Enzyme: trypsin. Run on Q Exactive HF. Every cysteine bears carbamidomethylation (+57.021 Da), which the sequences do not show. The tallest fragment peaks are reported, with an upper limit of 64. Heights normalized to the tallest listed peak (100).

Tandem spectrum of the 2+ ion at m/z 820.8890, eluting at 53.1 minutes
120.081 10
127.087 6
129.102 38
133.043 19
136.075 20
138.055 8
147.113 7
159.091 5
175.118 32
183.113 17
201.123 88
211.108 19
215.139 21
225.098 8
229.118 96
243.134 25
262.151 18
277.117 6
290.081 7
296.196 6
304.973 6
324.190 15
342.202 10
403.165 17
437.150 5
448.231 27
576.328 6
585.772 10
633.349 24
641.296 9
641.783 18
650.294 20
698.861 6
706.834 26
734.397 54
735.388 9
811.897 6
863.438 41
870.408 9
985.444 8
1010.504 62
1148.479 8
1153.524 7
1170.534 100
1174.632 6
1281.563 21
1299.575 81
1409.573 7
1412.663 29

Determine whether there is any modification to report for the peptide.
No, nothing to report.

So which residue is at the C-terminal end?
That is arginine (R).

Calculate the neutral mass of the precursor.
1639.763 Da, where the mass equals 2 times (m/z − 1.00728).

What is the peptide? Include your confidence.
1. EVIECFETGKWSR - 0.99

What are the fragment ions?
120.08 is imm. F, 133.04 is imm. C(cam), 159.09 is imm. W, 175.12 is y1+, 201.12 is a2+, 211.11 is b2-H2O+, 215.14 is int(IE-CO), 229.12 is b2+, 243.13 is int(IE), 262.15 is y2+, 277.12 is int(FE), 290.08 is int(EC), 324.19 is b3-H2O+, 342.20 is b3+, 403.17 is int(IEC), 437.15 is int(ECF), 448.23 is y3+, 576.33 is y4+, 585.77 is y9++, 633.35 is y5+, 641.78 is y10-NH3++, 650.29 is y10++, 706.83 is y11++, 734.40 is y6+, 863.44 is y7+, 1010.50 is y8+, 1170.53 is y9+, 1281.56 is y10-H2O+, 1299.58 is y10+, 1412.66 is y11+

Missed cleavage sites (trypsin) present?
1, after K10.

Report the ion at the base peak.
For m/z 1170.534, the assignment is y9+: the last 9 residues (CFETGKWSR), charge 1+.

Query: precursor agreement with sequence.
The deviation from the calculated m/z of 820.8905 is -1.8 ppm.